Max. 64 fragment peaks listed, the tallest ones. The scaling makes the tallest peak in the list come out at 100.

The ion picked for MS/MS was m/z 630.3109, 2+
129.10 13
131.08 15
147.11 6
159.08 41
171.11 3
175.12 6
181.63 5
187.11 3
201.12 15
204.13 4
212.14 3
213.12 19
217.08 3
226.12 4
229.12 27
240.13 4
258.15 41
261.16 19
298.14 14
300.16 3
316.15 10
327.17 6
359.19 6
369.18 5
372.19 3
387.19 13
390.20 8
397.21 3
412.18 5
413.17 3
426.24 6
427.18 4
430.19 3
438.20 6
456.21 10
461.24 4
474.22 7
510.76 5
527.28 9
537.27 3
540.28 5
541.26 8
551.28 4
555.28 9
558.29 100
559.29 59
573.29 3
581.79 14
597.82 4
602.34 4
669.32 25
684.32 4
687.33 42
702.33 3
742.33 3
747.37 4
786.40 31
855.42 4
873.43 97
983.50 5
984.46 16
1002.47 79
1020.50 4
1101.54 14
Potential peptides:
* SAVESVEPAENK 99%
Precursor mass error: +2.5 ppm | Share of listed intensity explained: 80% | Cleavages seen: 10 of 11 | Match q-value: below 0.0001
Fragment annotation:
mz,ion
129.10,y(1)-H2O
131.08,a(2)
147.11,y(1)
159.08,b(2)
171.11,internal AV
187.11,internal SV
201.12,internal VE-CO
217.08,internal ES
229.12,internal VE
240.13,b(3)-H2O
258.15,b(3)
261.16,y(2)
298.14,internal EPA
300.16,internal AVE
316.15,internal VES
359.19,a(4)
369.18,b(4)-H2O
372.19,y(3)-H2O
387.19,b(4)
390.20,y(3)
397.21,internal VEPA
412.18,internal PAEN
427.18,internal EPAE
456.21,b(5)-H2O
461.24,y(4)
474.22,b(5)
540.28,y(5)-H2O
541.26,y(5)-NH3
551.28,y(10)²⁺
555.28,b(6)-H2O
558.29,y(5)
573.29,b(6)
669.32,y(6)-H2O
684.32,b(7)-H2O
687.33,y(6)
702.33,b(7)
786.40,y(7)
855.42,y(8)-H2O
873.43,y(8)
984.46,y(9)-H2O
1002.47,y(9)
1101.54,y(10)

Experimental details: Species sampled: Cricetulus griseus. Sample details: strain: CHO-K1GS (non-antibody producing); material: cell pellet; medium: CD FortiCHO with 4 mM L-glutamine; treatment: cycloheximide before harvest; dose: 100 µg/ml for 5 min; time: 96 h (exponential phase). Cleaved with trypsin. These are HCD spectra acquired on Orbitrap Eclipse.